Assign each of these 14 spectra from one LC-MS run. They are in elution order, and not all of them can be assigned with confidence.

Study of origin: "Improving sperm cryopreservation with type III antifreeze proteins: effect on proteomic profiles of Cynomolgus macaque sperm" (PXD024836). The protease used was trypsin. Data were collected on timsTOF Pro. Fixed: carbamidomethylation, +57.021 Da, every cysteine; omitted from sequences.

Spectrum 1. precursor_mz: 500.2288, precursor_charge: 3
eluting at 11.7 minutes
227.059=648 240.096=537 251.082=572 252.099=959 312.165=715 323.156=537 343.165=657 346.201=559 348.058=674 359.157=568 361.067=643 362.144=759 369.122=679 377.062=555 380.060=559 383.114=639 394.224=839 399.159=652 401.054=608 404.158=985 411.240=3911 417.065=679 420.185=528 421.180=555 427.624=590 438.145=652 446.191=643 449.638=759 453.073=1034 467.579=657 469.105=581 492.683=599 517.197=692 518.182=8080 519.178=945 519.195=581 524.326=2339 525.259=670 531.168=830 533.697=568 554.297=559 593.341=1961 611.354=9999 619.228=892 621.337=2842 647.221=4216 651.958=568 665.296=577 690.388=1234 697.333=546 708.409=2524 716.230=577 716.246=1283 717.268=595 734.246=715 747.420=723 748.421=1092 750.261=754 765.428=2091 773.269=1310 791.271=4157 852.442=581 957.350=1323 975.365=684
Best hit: QEYDES[-18.0106]GPSIVHR (very low); alternatively QEYDE[-18.0106]SGPSIVHR (very low); alternatively QEYD[-18.0106]ESGPSIVHR (very low); alternatively QE[-18.0106]YDESGPSIVHR (very low)
Ion assignments, assuming the first:
y5 611.35
b4-H2O 518.18
b5-H2O 647.22
b7 791.27
y3 411.24
y6 708.41
y4 524.33
y7 765.43
y5-H2O 593.34
b9-H2O 957.35
b7-H2O 773.27
b6-H2O 716.25
y6-H2O 690.39
y7-NH3 748.42
b4-NH3 519.18
y3-NH3 394.22
y7-H2O 747.42
b6 734.25
b9 975.37
y6-NH3++ 346.20
b3 421.18
b2-H2O 240.10

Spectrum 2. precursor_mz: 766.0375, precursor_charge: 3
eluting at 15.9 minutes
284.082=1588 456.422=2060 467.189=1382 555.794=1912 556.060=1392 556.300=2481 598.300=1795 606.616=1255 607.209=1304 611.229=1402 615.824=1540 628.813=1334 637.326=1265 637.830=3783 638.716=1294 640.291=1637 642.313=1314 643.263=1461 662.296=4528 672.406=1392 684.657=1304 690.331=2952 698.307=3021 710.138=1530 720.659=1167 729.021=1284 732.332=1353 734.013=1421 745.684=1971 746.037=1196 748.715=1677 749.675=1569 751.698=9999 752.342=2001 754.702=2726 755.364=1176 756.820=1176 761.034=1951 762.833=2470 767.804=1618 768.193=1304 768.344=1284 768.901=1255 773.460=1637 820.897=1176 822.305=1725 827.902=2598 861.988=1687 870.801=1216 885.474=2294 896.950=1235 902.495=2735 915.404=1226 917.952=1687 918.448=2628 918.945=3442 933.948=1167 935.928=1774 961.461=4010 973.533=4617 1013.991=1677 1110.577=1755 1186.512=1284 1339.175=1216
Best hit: LNFSHGTHEYHAETIK[+43.0058]NVR (fairly high)
Ion assignments:
y8 973.53
b11++ 662.30
y16++ 961.46
y15++ iso2 918.95
y17+++ 690.33
y7 902.50
y15++ iso1 918.45
y9++ iso1 556.30
y7-NH3 885.47
y9++ 555.79
y9 1110.58
y15++ 917.95
y6 773.46
y5 672.41
y10-NH3++ 628.81
b10 1186.51
y10++ 637.33
y13++ 820.90

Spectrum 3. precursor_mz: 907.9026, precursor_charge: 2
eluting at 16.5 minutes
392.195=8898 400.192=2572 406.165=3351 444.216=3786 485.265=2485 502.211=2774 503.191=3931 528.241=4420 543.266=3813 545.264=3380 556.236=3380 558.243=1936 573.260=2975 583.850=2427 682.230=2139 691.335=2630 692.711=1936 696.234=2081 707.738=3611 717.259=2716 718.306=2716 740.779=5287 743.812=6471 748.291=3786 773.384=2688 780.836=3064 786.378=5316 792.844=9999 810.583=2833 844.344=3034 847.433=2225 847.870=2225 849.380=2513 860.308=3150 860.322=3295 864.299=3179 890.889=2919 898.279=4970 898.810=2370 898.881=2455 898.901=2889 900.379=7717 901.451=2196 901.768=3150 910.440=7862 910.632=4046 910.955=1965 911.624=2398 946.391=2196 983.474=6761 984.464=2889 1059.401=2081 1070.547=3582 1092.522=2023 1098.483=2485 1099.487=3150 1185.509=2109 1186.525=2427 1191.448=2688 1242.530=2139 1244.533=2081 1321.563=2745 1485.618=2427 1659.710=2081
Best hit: MVVNEGSDGGQSVYHVH (high)
Ion assignments:
y15++ 792.84
y3 392.20
y9 983.47
b4 444.22
a5 545.26
b5-NH3 556.24
y10 iso1 1099.49
b15++ 780.84
b5 573.26
precursor-H2O++ 898.90
y10 1098.48
y14 1485.62
b10 946.39
y12 1242.53
y11 1185.51
b16 1659.71

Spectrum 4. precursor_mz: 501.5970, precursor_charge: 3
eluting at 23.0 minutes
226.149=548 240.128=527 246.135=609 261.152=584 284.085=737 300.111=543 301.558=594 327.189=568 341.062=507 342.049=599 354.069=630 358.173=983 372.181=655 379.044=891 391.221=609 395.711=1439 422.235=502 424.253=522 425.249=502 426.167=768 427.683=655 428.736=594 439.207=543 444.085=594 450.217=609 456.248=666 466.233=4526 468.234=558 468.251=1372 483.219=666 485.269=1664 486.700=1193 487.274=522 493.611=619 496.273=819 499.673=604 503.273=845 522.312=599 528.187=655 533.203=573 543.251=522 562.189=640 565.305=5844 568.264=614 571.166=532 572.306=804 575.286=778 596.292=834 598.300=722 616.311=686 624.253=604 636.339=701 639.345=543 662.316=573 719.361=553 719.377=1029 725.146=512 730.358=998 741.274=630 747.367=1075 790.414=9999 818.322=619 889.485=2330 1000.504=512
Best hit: EKLDQVAT[-18.0106]AVYQR (fairly high)
Ion assignments:
y7 790.41
y4 565.31
y3 466.23
y8 889.49
int(KLDQ) 485.27
y7++ 395.71
y6 719.38
b5-H2O 596.29
y5 636.34
b4-H2O 468.23
b2-H2O 240.13
y9-NH3 1000.50

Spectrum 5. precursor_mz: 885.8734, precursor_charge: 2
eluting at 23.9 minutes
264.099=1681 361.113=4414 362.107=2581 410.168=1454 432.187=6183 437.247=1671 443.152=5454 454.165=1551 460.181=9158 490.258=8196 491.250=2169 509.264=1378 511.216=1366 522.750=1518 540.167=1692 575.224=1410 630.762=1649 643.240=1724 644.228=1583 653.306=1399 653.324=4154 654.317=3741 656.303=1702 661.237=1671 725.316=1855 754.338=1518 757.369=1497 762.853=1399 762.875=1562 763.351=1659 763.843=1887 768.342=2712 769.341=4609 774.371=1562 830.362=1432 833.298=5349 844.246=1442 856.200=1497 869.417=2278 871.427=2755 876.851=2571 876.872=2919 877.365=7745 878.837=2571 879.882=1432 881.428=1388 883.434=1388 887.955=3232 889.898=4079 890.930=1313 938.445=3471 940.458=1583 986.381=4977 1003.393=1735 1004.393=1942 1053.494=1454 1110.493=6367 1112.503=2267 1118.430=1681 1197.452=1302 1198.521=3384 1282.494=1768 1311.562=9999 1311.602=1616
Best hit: N[+0.9840]MNVNSGDGIDYSQQK (medium); alternatively NMN[+0.9840]VNSGDGIDYSQQK (very low)
Ion assignments, assuming the first:
y12 1311.56
b4 460.18
y4 490.26
precursor-NH3++ 877.37
y10 1110.49
a4 432.19
b4-NH3 443.15
b8 833.30
b10-NH3 986.38
b3 361.11
y5 653.32
y8 938.45
precursor-H2O++ 876.87
y6 768.34
b10 iso1 1004.39
b10 1003.39
b6-H2O 643.24
b11 1118.43
y14++ iso1 763.35
b6-NH3 644.23
y14-NH3++ 754.34
y14++ 762.85
y7 881.43

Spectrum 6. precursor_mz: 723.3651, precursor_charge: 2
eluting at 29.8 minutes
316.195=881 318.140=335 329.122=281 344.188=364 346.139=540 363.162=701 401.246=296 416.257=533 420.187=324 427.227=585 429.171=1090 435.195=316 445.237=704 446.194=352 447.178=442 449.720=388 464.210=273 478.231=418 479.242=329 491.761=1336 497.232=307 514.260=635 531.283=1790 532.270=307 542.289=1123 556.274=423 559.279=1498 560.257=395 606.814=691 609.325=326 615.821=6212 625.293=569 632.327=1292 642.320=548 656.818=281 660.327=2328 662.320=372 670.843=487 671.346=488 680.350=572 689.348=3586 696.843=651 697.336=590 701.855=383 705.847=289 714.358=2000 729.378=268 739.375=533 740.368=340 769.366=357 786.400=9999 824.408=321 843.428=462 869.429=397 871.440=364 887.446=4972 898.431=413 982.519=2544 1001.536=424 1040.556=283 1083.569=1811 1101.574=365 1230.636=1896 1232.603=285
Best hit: none found

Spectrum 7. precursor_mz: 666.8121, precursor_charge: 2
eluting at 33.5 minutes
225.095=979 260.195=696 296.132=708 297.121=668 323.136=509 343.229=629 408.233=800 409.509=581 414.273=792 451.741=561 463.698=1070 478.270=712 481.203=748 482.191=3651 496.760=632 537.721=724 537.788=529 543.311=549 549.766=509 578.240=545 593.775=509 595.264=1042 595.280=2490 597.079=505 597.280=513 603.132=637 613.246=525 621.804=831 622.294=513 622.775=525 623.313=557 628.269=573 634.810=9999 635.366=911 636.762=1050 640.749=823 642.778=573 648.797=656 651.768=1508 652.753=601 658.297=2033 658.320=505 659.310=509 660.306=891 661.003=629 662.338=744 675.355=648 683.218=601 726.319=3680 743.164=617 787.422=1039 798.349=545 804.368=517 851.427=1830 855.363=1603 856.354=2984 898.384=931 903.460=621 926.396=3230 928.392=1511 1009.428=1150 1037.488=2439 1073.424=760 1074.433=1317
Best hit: QNAAD[-18.0106]IMEAM[+15.9949]LK (low)
Ion assignments:
precursor-CH4SO++ 634.81
b7 726.32
b5 482.19
b9 926.40
b6 595.28
precursor-NH3++ 658.30
y7 851.43
b8 855.36
b10-CH4SO 1009.43
b2-H2O 225.10
b10 1073.42
y4 478.27
b3-H2O 296.13
y2 260.20
b3-NH3 297.12
y3-CH4SO 343.23
y5-CH4SO 543.31
y11-H2O++ 593.78

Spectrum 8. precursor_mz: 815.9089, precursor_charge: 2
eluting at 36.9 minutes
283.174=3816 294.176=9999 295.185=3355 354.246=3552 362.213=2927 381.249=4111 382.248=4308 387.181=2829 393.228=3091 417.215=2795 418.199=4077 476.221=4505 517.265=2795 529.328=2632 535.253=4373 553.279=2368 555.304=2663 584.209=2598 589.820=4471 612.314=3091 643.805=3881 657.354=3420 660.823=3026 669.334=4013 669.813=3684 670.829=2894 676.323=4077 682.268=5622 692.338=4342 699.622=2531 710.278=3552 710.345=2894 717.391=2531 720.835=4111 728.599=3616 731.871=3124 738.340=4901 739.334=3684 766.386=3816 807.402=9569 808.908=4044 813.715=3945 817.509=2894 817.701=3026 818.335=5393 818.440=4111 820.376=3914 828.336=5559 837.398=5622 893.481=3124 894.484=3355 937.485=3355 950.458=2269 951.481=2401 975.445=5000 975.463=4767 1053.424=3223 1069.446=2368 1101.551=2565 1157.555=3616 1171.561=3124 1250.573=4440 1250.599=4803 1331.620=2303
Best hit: PALVFEHVNNTDFK (low)
Ion assignments:
y2 294.18
precursor-NH3++ 807.40
y7 837.40
y6 738.34
y10 1250.57
b4 381.25
b12++ 669.33
y7-NH3 820.38
b6 657.35
b8 iso1 894.48
y12++ 731.87
b8 893.48
b12-NH3++ 660.82
y11-H2O 1331.62

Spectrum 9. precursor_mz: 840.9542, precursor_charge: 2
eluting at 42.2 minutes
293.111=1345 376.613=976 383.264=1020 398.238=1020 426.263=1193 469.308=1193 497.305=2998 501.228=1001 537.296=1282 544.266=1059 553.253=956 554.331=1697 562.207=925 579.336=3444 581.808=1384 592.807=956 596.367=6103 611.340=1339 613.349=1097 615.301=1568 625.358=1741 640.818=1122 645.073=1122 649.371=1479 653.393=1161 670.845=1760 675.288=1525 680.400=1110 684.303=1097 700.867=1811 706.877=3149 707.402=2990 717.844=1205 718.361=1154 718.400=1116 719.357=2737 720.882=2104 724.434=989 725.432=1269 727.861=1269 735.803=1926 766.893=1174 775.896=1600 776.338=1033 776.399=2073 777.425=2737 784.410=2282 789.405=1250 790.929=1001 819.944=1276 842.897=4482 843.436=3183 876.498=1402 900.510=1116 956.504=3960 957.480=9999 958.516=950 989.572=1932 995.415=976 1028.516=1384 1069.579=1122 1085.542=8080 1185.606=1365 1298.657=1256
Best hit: VAVINVGAPAAGMNAAVR (fairly high)
Ion assignments:
y10 957.48
y12 1085.54
b6 596.37
b6-NH3 579.34
b5 497.31
b8-NH3 707.40
y11 1028.52
y14 1298.66
y8 789.41
a5 469.31
b7 653.39
y7 718.36
b4 383.26
int(AVIN) 398.24
b8 724.43
y13++ 592.81

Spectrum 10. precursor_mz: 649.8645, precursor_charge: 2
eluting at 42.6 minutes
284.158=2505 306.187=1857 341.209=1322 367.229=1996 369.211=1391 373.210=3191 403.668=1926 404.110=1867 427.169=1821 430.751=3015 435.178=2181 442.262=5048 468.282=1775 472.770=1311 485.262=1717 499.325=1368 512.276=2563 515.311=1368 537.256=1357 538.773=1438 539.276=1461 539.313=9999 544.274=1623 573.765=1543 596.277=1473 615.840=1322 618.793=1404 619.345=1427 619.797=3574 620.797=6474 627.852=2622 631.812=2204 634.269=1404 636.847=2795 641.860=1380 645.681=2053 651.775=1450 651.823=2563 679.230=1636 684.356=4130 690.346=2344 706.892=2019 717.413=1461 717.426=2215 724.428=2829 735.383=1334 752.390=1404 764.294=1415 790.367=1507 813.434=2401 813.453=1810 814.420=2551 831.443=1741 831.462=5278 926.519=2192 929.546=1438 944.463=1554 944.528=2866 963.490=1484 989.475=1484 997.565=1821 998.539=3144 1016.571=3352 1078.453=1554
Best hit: no peptide assigned

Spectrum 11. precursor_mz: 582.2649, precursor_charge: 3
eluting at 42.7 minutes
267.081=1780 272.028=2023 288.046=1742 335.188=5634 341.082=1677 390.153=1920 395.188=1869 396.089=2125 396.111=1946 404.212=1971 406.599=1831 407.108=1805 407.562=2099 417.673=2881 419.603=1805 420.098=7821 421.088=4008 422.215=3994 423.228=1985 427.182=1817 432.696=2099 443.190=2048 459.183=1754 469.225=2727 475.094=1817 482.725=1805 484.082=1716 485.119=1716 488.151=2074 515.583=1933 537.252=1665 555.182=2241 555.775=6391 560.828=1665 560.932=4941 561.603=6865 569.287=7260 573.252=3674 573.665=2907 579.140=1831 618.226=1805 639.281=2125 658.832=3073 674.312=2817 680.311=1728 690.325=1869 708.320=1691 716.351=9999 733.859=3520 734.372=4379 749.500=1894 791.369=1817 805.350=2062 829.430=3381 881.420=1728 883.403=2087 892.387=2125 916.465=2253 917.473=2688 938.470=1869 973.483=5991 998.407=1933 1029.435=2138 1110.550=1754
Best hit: MM[+15.9949]DLQHGSLFFSTSK (low); alternatively M[+15.9949]MDLQHGSLFFSTSK (low)
Ion assignments, assuming the first:
y6 716.35
y5 569.29
y10++ 555.78
y9 973.48
y3 335.19
precursor-CH4SO+++ 560.93
y4 422.22
y13++ 733.86
y7 829.43
y8 916.47
b9 1029.44
b4-CH4SO 443.19
y4-H2O 404.21
y10 1110.55

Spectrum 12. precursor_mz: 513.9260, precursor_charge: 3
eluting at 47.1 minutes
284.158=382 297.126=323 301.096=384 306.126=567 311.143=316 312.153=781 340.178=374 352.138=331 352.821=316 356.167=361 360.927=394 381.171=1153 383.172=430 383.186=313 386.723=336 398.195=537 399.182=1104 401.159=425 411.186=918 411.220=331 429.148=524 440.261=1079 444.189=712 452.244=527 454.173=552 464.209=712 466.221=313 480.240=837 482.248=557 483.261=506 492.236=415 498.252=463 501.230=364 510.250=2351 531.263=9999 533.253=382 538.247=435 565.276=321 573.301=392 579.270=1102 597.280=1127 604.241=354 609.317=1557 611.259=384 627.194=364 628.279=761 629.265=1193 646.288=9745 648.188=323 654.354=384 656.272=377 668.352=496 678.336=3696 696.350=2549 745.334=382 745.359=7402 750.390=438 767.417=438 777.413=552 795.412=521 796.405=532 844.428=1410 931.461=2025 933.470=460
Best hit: VPTPDVSVVDLT[-18.0106]CR (low)
Ion assignments:
y4 531.26
y5 646.29
y6 745.36
b7-H2O 678.34
b7 696.35
b5 510.25
y8 931.46
b6 609.32
y7 844.43
y5-NH3 629.27
int(PTPDVS) 597.28
int(PDVS) 399.18
int(PTPD) 411.19
int(PDV) 312.15
y5-H2O 628.28
b8-H2O 777.41
b8 795.41
a7 668.35
int(PDVSV) 498.25
a8 767.42
y3-NH3 401.16
b5-H2O 492.24
int(VDLT[-18.0106]) 411.22

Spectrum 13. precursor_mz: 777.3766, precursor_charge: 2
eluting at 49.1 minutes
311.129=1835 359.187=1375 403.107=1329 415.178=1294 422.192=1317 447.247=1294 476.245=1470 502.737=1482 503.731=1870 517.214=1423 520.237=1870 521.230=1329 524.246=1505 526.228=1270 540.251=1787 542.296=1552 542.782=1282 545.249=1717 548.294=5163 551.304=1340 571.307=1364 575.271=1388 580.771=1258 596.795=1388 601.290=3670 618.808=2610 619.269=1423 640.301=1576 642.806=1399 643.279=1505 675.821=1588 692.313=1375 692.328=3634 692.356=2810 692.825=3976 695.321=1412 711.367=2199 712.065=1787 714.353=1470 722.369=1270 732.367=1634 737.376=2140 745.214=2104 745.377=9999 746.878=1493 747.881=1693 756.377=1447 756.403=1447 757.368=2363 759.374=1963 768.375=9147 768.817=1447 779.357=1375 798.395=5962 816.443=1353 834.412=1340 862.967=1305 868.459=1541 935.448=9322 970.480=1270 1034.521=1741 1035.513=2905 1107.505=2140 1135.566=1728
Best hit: GLM[+15.9949]TTVHSYTATQK (high)
Ion assignments:
precursor-CH4SO++ 745.38
y8 935.45
precursor-H2O++ 768.38
y7 798.40
y5 548.29
y12++ iso1 692.83
b6-H2O 601.29
y12++ 692.33
y11++ 618.81
y6 711.37
b10 1107.51
b9++ 503.73
b5 520.24
y9 1034.52
y10 1135.57
b10-H2O++ 545.25
b12++ 640.30
b7 756.38
b13-H2O++ 695.32
y3-NH3 359.19
y4 447.25
b11-H2O++ 580.77

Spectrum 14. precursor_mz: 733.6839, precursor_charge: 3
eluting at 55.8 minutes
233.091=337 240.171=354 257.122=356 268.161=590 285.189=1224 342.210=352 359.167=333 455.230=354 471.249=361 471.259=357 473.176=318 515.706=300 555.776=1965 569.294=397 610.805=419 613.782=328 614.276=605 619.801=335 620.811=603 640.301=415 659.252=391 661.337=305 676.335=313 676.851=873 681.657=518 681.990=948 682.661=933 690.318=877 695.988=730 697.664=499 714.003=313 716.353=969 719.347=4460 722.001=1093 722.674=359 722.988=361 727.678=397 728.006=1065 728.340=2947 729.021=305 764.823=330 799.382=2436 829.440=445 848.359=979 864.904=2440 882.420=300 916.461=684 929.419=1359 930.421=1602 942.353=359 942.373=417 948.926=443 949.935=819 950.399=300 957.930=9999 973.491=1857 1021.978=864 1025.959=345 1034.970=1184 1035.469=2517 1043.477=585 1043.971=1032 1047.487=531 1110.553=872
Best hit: LK[+43.0058]GEMMDLQHGSLFFSTSK (fairly high); alternatively [+43.0058]-LKGEMMDLQHGSLFFSTSK (very low)
Ion assignments, assuming the first:
y17++ 957.93
y18-NH3++ iso1 1035.47
y15++ 864.90
y14++ 799.38
y10++ 555.78
y9 973.49
y16++ 929.42
b2 285.19
y18-NH3++ 1034.97
precursor-NH3+++ 728.01
y18++ iso1 1043.97
b7 848.36
y6 716.35
y10 1110.55
y18+++ 695.99
y8 916.46
b2-NH3 268.16
y18++ 1043.48
y7 829.44
y17-H2O++ 948.93
y11-H2O++ 610.81
y5 569.29
precursor-H2O+++ 727.68
b4 471.26
b3 342.21
y11++ 619.80
b10++ 613.78